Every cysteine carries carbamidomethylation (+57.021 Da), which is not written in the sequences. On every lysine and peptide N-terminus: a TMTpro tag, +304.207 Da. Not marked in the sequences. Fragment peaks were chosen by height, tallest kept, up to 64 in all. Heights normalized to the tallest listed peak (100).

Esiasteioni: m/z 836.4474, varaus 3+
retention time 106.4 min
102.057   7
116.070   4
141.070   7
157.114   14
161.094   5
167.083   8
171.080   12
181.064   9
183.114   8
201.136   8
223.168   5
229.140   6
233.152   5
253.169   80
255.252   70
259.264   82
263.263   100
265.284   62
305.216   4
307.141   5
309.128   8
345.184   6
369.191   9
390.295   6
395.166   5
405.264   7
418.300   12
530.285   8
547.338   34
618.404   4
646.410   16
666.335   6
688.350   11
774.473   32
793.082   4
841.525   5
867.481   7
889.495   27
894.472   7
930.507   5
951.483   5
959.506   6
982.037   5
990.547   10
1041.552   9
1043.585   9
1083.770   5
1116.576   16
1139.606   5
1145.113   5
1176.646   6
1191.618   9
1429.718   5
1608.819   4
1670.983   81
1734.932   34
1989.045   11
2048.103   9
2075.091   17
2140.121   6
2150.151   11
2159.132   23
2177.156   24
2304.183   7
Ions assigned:
930.507: y9
1043.585: y10 +L
418.300: b1 +I
547.338: b2 +E
646.410: b3 +V
774.473: b4 +Q
889.495: b5 +D
990.547: b6 +T
1191.618: b9 +SGG
867.481: b14^2
959.506: b16^2 +PS
1989.045: b17 +A
2177.156: b19 +ST
1116.576: b8-H2O
2159.132: b19-H2O
618.404: a3
305.216: whole tag
Peptide: IEVQDTSGGTTALRPSASTQAL
Confidence: 99%
Precursor error: +0.2 ppm
Explained intensity: 24%
Bonds covered: 13 of 21
Protein match: DNA damage-binding protein 1 (Ddb1, A0A9J7FL88)
Observed mass: 2506.320 Da
Peptide ends: one end was not made by the enzyme

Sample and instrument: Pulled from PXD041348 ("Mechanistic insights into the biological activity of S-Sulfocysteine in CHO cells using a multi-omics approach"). Taxon: Cricetulus griseus. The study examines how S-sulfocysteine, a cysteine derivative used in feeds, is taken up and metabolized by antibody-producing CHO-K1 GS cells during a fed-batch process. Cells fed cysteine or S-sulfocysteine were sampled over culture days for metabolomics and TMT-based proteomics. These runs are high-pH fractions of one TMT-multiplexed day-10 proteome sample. Recorded for this sample: run type: fraction series; strain: CHO-K1 GS; material: cells; extract: tryptic peptides, high pH reversed-phase fraction; fraction: fraction 2. Digestion enzyme: trypsin. Which instrument? timsTOF Pro.